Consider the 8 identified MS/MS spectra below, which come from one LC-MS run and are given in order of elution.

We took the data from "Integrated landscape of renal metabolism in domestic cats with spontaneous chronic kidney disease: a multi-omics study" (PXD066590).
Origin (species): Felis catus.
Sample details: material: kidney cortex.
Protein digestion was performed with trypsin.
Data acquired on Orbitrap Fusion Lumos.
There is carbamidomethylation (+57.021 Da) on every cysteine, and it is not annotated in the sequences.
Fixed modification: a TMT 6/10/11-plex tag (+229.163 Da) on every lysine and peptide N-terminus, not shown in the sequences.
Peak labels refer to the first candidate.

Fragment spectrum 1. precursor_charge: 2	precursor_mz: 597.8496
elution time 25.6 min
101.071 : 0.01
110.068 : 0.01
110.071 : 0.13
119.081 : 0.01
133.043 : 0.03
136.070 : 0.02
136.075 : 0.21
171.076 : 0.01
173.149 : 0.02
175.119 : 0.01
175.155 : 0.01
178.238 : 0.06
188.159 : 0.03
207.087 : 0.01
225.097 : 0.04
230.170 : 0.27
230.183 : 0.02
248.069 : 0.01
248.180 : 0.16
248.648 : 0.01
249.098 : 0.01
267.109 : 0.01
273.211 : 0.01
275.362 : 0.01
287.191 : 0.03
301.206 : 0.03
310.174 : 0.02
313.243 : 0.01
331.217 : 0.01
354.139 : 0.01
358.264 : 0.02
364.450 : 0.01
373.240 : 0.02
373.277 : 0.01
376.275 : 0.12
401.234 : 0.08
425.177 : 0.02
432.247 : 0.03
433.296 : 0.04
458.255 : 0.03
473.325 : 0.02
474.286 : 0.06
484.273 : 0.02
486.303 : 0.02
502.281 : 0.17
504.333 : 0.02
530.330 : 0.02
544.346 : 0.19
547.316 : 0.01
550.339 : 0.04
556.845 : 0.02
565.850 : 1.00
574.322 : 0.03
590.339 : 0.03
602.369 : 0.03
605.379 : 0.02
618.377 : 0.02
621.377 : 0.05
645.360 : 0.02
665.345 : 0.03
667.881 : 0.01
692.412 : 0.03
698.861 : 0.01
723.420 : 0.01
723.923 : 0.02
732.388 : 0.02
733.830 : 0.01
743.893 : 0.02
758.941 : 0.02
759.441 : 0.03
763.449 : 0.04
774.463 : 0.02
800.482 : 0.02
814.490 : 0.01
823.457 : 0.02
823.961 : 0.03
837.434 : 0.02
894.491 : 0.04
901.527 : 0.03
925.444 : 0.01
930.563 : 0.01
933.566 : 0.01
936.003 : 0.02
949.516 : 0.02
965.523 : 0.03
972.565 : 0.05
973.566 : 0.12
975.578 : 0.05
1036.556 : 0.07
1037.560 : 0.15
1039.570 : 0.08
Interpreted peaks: 230.170 is whole tag, 273.211 is a1, 301.206 is b1, 358.264 is y1-H2O, 376.275 is y1, 432.247 is b2, 550.339 is y3, 574.322 is b4, 621.377 is y4, 645.360 is b5, 692.412 is y5, 732.388 is b6, 763.449 is y6, 894.491 is y7
Leading candidate: AMAAASSK
Estimated confidence: good, 90%
Other candidates: nothing close
Molecular formula: C45[13C]8H93N11[15N]2O15S
Error: +0.2 ppm
Bonds covered: 7 of 7
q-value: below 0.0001
Measured neutral mass: 1193.685 Da

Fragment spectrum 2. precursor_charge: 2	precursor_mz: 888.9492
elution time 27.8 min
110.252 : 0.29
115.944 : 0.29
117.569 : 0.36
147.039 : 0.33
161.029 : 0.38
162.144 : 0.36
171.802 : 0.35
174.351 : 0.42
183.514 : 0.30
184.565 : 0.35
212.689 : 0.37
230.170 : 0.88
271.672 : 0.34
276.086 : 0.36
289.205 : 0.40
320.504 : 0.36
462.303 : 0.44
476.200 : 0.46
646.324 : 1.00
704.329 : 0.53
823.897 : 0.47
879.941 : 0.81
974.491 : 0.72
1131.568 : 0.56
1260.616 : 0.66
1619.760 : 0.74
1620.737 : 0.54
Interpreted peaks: 230.170 is whole tag, 289.205 is a1, 646.324 is b4, 704.329 is y6, 879.941 is parent-H2O++, 974.491 is b7, 1131.568 is y10, 1260.616 is y11
Leading candidate: SAEEVTQVSQEGQR
Estimated confidence: good, 90%
Other candidates: nothing close
Molecular formula: C69[13C]4H122N21[15N]O29
Error: -0.8 ppm
Bonds covered: 4 of 13
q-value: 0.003
Taxon: Felis catus
Measured neutral mass: 1775.884 Da

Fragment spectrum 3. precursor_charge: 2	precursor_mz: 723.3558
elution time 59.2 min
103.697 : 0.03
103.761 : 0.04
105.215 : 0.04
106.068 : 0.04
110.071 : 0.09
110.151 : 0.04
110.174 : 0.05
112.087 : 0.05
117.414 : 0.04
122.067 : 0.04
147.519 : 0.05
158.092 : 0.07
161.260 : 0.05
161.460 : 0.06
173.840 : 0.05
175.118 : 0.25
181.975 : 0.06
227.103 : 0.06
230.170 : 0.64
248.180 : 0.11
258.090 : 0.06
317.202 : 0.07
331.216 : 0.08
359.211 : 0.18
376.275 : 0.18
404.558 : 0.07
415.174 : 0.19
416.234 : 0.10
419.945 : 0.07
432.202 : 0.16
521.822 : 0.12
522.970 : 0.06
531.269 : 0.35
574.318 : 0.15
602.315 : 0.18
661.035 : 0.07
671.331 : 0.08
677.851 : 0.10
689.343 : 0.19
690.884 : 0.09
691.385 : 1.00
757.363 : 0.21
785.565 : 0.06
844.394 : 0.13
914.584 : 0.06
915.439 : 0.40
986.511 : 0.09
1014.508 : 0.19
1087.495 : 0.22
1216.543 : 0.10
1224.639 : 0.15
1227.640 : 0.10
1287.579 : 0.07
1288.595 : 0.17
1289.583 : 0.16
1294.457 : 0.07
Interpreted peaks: 112.087 is immonium R-NH3, 158.092 is y1-NH3, 175.118 is y1, 227.103 is PE internal, 230.170 is whole tag, 258.090 is PC internal, 331.216 is a1, 359.211 is b1, 415.174 is y3-NH3, 416.234 is b2, 432.202 is y3, 531.269 is y4, 574.318 is a3, 602.315 is b3, 671.331 is b4-H2O, 689.343 is b4, 757.363 is y6, 844.394 is y7, 915.439 is b6, 986.511 is a7, 1014.508 is b7, 1087.495 is y9
Leading candidate: EGWSPEVPCR
Estimated confidence: firm, 99%
Other candidates: nothing close
Molecular formula: C60[13C]4H97N16[15N]O19S
Error: -0.1 ppm
Bonds covered: 7 of 9
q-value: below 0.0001
Taxon: Felis catus
Measured neutral mass: 1444.697 Da

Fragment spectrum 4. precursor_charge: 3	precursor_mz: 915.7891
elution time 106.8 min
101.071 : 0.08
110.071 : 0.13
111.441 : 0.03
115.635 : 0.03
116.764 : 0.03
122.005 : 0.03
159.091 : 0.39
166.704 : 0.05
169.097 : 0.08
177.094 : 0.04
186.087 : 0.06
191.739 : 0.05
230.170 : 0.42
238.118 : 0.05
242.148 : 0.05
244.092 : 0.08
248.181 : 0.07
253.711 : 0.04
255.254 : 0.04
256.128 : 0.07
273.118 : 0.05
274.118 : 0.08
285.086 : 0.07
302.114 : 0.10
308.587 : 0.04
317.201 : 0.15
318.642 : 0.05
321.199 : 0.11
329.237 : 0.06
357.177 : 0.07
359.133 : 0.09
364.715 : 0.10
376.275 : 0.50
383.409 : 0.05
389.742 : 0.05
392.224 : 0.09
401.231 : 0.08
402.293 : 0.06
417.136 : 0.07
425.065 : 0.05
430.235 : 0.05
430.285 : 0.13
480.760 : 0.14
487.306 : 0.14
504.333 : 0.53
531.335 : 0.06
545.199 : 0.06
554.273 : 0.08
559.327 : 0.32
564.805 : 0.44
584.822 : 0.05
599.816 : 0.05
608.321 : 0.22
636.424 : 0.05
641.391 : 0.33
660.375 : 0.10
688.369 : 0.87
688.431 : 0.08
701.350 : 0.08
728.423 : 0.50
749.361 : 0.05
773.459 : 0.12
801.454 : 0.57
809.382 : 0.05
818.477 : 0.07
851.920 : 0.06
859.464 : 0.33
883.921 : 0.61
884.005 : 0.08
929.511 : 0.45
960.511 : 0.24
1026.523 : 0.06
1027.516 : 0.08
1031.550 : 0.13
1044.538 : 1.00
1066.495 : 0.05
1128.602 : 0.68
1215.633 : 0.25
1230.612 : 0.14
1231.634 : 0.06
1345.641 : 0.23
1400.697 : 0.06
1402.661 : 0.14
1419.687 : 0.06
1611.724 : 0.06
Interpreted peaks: 101.071 is immonium Q, 110.071 is immonium H, 159.091 is immonium W, 169.097 is PA internal, 186.087 is GQ internal, 230.170 is whole tag, 238.118 is SPA-H2O internal, 242.148 is LQ internal, 244.092 is QD internal, 256.128 is SPA internal, 273.118 is GQS internal, 274.118 is DW-CO internal, 302.114 is DW internal, 317.201 is b1, 321.199 is y3++, 357.177 is LQD internal, 359.133 is WDG internal, 364.715 is y4++, 376.275 is y1, 402.293 is a2, 417.136 is DWD internal, 430.235 is y5++, 430.285 is b2, 480.760 is y6++, 487.306 is y2-NH3, 504.333 is y2, 531.335 is a3, 545.199 is QDWD internal, 559.327 is b3, 564.805 is y8++, 608.321 is y9++, 641.391 is y3, 660.375 is a4, 688.369 is b4, 728.423 is y4, 749.361 is y12-H2O++, 773.459 is a5, 801.454 is b5, 859.464 is y5, 929.511 is b6, 960.511 is y6, 1026.523 is b7-H2O, 1027.516 is b7-NH3, 1031.550 is y7, 1044.538 is b7, 1128.602 is y8, 1215.633 is y9, 1230.612 is b8, 1345.641 is b9, 1402.661 is b10
Leading candidate: SIEELQDWDGQSPATMSHQK
Estimated confidence: firm, 99%
Other candidates: nothing close
Molecular formula: C112[13C]8H187N29[15N]2O40S
Error: -1.0 ppm
Bonds covered: 19 of 19
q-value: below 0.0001
Taxon: Felis catus
Measured neutral mass: 2744.345 Da

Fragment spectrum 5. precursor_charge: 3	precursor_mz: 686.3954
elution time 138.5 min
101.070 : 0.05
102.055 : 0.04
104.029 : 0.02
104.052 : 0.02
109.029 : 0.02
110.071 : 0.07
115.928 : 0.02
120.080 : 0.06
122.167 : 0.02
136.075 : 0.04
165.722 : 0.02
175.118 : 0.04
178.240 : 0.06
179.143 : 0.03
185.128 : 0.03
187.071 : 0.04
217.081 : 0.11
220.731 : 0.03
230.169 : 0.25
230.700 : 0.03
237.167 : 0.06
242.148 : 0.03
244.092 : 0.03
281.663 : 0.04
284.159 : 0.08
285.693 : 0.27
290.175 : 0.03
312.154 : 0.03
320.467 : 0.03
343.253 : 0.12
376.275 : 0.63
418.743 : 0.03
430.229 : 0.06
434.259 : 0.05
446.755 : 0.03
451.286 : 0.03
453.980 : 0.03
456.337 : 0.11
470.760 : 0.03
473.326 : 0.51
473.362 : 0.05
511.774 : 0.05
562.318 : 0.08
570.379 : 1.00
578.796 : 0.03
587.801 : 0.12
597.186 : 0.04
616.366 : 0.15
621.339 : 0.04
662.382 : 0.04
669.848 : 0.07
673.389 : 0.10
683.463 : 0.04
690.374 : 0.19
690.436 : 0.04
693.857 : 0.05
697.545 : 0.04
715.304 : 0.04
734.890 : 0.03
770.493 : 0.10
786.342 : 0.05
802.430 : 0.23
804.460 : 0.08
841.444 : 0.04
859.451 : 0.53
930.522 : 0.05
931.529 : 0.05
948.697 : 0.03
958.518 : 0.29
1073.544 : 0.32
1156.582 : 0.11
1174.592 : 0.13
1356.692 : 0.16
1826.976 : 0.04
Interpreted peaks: 102.055 is immonium E, 187.071 is GE internal, 217.081 is DT internal, 230.169 is whole tag, 237.167 is y2++, 244.092 is GEG internal, 285.693 is y3++, 343.253 is b1, 376.275 is y1, 456.337 is b2, 473.326 is y2, 570.379 is y3, 616.366 is b3, 673.389 is b4, 683.463 is y4, 770.493 is y5, 802.430 is b5, 841.444 is b6-H2O, 859.451 is b6, 930.522 is a7, 931.529 is a7 isotope, 958.518 is b7, 1073.544 is b8, 1156.582 is b9-H2O, 1174.592 is b9, 1356.692 is b11-H2O
Leading candidate: ILCGEGVDTLSLPPK
Estimated confidence: firm, 99%
Other candidates: nothing close
Molecular formula: C86[13C]8H159N19[15N]2O27S
Error: -0.0 ppm
Bonds covered: 14 of 14
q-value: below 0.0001
Taxon: Felis catus
Measured neutral mass: 2056.164 Da

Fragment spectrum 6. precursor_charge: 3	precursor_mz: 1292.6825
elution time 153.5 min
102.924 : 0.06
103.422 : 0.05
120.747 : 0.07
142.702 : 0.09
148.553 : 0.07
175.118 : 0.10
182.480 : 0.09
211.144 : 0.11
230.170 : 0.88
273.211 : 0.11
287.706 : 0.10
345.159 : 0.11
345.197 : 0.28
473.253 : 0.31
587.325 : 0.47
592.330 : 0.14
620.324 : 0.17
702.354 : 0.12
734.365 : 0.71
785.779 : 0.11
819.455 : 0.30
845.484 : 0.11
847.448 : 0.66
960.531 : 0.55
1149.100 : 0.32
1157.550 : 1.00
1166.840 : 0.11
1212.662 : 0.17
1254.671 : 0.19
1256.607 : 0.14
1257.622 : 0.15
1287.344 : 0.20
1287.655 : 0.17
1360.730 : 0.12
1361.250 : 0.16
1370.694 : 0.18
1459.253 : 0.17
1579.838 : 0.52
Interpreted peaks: 175.118 is y1, 211.144 is PL internal, 230.170 is whole tag, 345.197 is b1, 473.253 is b2, 587.325 is y5, 592.330 is a3, 620.324 is b3, 702.354 is y6, 734.365 is b4, 819.455 is a5, 847.448 is b5, 960.531 is b6, 1149.100 is b16++, 1157.550 is y11, 1579.838 is y15
Leading candidate: DQFNLISFSGDATQWKPLLVPASAEDVNQAR
Estimated confidence: good, 90%
Other candidates: nothing close
Molecular formula: C168[13C]8H273N43[15N]2O53
Error: -0.1 ppm
Bonds covered: 11 of 30
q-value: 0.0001
Taxon: Felis catus
Measured neutral mass: 3875.026 Da

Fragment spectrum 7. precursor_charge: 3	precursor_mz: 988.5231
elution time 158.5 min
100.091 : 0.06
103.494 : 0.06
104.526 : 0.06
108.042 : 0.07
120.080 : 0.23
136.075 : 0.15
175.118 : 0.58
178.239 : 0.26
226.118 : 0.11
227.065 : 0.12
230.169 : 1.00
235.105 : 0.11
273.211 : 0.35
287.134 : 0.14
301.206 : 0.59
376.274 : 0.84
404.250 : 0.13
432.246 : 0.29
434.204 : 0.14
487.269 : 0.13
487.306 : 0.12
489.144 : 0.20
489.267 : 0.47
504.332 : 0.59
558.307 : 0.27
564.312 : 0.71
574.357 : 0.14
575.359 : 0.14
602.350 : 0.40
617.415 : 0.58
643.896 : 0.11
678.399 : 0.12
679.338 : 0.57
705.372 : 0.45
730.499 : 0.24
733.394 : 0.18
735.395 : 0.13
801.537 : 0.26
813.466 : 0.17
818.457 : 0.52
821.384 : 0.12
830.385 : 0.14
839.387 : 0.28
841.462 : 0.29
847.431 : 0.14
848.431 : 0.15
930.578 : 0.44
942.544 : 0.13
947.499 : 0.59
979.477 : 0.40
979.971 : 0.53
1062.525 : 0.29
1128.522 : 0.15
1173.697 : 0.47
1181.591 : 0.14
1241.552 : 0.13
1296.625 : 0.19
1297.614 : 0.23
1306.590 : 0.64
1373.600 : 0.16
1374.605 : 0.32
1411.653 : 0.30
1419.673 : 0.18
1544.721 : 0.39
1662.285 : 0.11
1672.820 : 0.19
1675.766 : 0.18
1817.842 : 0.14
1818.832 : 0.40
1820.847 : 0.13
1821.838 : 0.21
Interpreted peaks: 120.080 is immonium F, 230.169 is whole tag, 376.274 is y1, 487.269 is b2, 487.306 is y2-NH3, 489.144 is EDED internal, 504.332 is y2, 558.307 is b3, 617.415 is y3, 643.896 is y10++, 678.399 is y11-H2O++, 705.372 is b4, 730.499 is y4, 801.537 is y5, 818.457 is b5, 930.578 is y6, 947.499 is b6, 1062.525 is b7, 1173.697 is y9, 1306.590 is b9, 1419.673 is b10
Leading candidate: QEAFLEDEDLGNSLGSVEALLQK
Estimated confidence: firm, 99%
Other candidates: nothing close
Molecular formula: C124[13C]8H213N29[15N]2O45
Error: -2.2 ppm
Bonds covered: 16 of 22
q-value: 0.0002
Taxon: Felis catus
Measured neutral mass: 2962.547 Da

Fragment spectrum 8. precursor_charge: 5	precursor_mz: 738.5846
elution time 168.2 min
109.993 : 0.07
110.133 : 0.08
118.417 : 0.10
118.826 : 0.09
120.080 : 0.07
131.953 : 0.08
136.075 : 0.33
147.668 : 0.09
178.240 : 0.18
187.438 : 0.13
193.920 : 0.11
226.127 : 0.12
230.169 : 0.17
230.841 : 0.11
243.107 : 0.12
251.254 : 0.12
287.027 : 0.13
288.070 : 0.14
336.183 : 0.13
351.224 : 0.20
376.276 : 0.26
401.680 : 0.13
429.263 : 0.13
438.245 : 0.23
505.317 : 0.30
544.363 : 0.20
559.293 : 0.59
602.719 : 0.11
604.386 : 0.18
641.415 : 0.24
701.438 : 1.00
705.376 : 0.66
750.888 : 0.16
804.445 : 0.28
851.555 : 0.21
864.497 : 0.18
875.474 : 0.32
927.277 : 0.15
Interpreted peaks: 120.080 is immonium F, 136.075 is immonium Y, 230.169 is whole tag, 243.107 is NQ internal, 351.224 is y4++, 376.276 is y1, 505.317 is y2, 604.386 is y3, 701.438 is y4, 705.376 is b5, 804.445 is b6, 864.497 is y5, 875.474 is b7
Leading candidate: AFAADVANQLATDAVQIFGGSGFNTEYPVEK
Estimated confidence: good, 90%
Other candidates: nothing close
Molecular formula: C161[13C]8H256N38[15N]2O52
Error: +1.1 ppm
Bonds covered: 8 of 30
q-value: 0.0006
Taxon: Felis catus
Measured neutral mass: 3687.887 Da